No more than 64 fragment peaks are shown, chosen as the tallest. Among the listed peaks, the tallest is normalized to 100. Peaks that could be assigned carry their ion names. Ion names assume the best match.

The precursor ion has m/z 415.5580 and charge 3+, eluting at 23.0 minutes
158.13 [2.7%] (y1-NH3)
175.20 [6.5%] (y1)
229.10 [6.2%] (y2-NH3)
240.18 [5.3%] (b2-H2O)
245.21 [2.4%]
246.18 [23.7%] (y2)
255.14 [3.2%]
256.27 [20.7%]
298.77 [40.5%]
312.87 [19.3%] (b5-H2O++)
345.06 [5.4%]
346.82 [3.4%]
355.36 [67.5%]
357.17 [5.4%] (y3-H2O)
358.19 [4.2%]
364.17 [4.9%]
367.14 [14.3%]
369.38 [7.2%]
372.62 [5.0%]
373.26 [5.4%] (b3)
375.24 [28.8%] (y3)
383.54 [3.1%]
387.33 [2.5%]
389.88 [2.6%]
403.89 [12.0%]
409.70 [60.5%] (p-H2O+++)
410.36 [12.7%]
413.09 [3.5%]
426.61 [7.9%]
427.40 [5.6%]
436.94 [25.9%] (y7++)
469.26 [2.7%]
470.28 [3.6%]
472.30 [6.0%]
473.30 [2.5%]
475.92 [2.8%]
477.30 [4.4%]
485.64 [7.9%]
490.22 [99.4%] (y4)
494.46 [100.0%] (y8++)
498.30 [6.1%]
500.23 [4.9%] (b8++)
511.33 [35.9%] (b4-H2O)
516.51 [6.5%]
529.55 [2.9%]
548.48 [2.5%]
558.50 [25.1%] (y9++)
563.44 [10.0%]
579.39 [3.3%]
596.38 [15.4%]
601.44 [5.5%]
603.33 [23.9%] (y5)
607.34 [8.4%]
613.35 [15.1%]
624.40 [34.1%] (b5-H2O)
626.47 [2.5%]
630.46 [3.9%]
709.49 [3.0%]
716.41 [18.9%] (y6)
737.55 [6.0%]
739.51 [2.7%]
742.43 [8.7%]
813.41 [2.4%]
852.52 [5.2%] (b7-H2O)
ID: EKDRLLDEAR - confident
Modifications: none | Molecular formula: C51H89N17O19 | Error: +0.1 ppm | Bonds covered: 9 of 9 | Stretches of unproven order: none

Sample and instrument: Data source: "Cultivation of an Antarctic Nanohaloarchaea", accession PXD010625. Recorded for this sample: run type: fraction series; organism: Candidatus Nanohaloarchaeum antarcticus with Halorubrum lacusprofundi (enrichment co-culture); material: cells (whole cell protein extract); extract: SDS-PAGE gel slice, in-gel trypsin digest; fraction: gel slice 175-315 kDa. Protease used: trypsin. Instrument for these spectra: Orbitrap Fusion Lumos. The fragment scans are low resolution (about ±0.5 m/z).